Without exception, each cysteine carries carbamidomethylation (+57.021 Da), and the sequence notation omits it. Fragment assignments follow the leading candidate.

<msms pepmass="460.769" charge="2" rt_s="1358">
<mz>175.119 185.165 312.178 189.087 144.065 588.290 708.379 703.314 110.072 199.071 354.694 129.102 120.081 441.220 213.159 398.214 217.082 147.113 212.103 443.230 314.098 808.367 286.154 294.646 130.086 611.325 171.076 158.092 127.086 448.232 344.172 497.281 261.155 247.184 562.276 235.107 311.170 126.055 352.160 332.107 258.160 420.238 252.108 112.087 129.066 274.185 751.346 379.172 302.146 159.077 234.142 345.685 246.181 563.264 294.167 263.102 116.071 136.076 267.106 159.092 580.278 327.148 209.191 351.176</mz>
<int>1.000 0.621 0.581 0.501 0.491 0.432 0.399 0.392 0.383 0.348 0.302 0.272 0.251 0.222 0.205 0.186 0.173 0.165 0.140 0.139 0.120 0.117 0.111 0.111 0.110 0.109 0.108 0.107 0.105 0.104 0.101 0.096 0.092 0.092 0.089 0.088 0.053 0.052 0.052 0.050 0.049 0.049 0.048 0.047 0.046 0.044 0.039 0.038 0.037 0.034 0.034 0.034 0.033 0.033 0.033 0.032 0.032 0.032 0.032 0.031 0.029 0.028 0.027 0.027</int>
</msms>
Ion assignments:
- y1 +K, 147.11
- y2 +N, 261.16
- y3 +H, 398.21
- y4 +V, 497.28
- y5 +N, 611.33
- y6 +P, 708.38
- y6^2, 354.69
- b2 +VI, 213.16
- y1-18, 129.10
- y1-17, 130.09
- a2, 185.17
- int(PNV), 311.17
- int(NVH), 351.18
- int(PNVH), 448.23
- int(PNVHN), 562.28
- imm H, 110.07
Match: VIPNVHNK, probability 99%
Molecular formula: C41H69N13O11
Share of listed intensity explained: 32%
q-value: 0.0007
Protein match: InaD-like protein (PATJ, Q8NI35)
Position in protein: 1165-1172
Species: Homo sapiens
Precursor neutral mass: 919.523 Da

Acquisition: Sample species: Homo sapiens. Experimental condition: run type: fraction series; material: kidney cortex biopsy, pooled; fraction: gel slice 05. The digest was prepared with trypsin. Tandem mass spectra were obtained on Q Exactive HF.